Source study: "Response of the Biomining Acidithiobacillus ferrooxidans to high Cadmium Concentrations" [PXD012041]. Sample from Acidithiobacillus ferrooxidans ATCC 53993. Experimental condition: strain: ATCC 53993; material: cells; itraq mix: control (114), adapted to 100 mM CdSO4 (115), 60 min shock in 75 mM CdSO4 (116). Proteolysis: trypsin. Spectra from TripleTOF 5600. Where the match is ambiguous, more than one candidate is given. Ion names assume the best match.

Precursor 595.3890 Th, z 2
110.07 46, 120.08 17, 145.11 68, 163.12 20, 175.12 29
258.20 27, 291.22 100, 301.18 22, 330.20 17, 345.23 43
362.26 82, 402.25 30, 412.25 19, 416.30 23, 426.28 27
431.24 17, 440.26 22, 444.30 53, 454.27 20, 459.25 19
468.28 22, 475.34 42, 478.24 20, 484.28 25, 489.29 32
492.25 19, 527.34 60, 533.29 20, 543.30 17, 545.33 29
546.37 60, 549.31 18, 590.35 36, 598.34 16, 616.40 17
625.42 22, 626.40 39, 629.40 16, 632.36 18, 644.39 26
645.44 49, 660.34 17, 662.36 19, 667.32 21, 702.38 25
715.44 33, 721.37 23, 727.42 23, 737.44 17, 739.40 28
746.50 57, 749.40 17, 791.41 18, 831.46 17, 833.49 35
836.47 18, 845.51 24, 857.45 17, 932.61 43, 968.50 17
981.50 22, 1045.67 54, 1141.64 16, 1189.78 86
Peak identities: 291.22 = y_1; 362.26 = y_2; 475.34 = y_3; 546.37 = y_4; 645.44 = y_5; 746.50 = y_6; 932.61 = y_8; 258.20 = b_1; 345.23 = b_2; 444.30 = b_3; 545.33 = b_4; 715.44 = b_6; 426.28 = b_3-H2O; 527.34 = b_4-H2O; 626.40 = b_5-H2O; 416.30 = a_3; 145.11 = tag ion
Peptide call: [iTRAQ4plex]-LSVTVAIAK[iTRAQ4plex]
Assignment confidence: 65%
Also possible: [iTRAQ4plex]-ISVTVAIAK[iTRAQ4plex] (30%)
Precursor neutral mass: 1188.763 Da